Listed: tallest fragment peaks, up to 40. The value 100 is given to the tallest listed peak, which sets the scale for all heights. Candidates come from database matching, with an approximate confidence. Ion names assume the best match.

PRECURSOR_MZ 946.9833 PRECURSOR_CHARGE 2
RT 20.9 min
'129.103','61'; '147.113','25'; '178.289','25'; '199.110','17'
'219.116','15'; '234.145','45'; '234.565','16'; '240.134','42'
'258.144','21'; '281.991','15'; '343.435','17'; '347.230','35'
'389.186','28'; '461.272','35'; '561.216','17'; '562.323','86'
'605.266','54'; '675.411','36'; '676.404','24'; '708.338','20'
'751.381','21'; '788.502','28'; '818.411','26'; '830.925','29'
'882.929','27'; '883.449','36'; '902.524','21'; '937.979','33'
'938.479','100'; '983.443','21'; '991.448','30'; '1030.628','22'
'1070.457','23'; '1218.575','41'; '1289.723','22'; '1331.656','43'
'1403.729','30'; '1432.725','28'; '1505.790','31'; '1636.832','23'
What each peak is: 147.113 -> y1, 234.145 -> y2, 347.230 -> y3, 461.272 -> y4, 562.323 -> y5, 675.411 -> y6, 788.502 -> y7, 902.524 -> y8, 1030.628 -> y9, 1403.729 -> y12, 818.411 -> y14^2, 882.929 -> y15^2, 258.144 -> b2, 389.186 -> b3, 605.266 -> b5, 991.448 -> b8, 1218.575 -> b10, 1331.656 -> b11, 1432.725 -> b12, 129.103 -> y1-H2O, 240.134 -> b2-H2O, 708.338 -> b12-NH3^2, 937.979 -> prec-H2O^2, 938.479 -> prec-NH3^2
Possible identities: {"KEMTN(+0.98)EEKNIITNLSK": "98%"}
Calculated mass: 1891.9561 Da; Mass error: -2.1 ppm; Protein: DNA topoisomerase 1 (TOP1, P11387); Location: 284-299; Protein's organism: Homo sapiens

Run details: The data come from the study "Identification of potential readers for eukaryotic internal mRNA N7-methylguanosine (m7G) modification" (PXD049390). Sample: Homo sapiens. Sample conditions: strain: HepG2; material: cell lysate; extract: biotinylated RNA probe streptavidin pull-down; fraction: gel band 03. The protease used was trypsin. Spectra from Orbitrap Fusion Lumos.